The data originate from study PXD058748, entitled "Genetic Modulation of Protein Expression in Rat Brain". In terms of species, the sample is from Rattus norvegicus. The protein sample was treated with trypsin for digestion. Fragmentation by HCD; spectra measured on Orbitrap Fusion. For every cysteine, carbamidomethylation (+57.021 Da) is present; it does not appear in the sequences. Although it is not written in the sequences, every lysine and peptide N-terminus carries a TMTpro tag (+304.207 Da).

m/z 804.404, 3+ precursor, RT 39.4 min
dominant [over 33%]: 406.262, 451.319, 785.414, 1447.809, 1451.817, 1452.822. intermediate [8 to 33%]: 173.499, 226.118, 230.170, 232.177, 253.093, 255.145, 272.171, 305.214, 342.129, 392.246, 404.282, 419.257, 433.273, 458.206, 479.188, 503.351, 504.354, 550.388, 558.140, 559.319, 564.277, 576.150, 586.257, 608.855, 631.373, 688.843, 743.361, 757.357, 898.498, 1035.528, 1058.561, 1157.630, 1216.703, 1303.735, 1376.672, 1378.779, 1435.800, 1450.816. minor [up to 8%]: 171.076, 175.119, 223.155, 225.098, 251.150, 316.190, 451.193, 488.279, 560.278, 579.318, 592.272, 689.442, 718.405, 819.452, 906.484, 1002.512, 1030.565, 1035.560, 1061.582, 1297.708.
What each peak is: y1 = 175.12 | y2 = 272.17 | y5 = 559.32 | y7 = 785.41 | y8 = 898.50 | y9 = 1035.56 | y12²⁺ = 688.84 | b1 = 406.26 | b3 = 631.37 | b4 = 718.41 | b5 = 819.45 | b6 = 906.48 | b7 = 1035.53 | b11²⁺ = 757.36 | y2-NH3 = 255.15 | internal PED = 342.13 | internal PEDH = 479.19 | internal PEDHL = 592.27 | whole tag = 305.21
What it could be:
1) TPQSTSEPEDHLPESSLPR	99%
Modified residues: only the fixed ones
Elemental formula: C96[13C]7H164N26[15N]2O38
Calculated mass: 2410.1937 Da
Cleavages seen: 12 of 18
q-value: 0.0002
Neutral mass: 2410.190 Da
Order not fixed by the main ion series: P2-Q3, P8-D10, P13-E14, S15-L17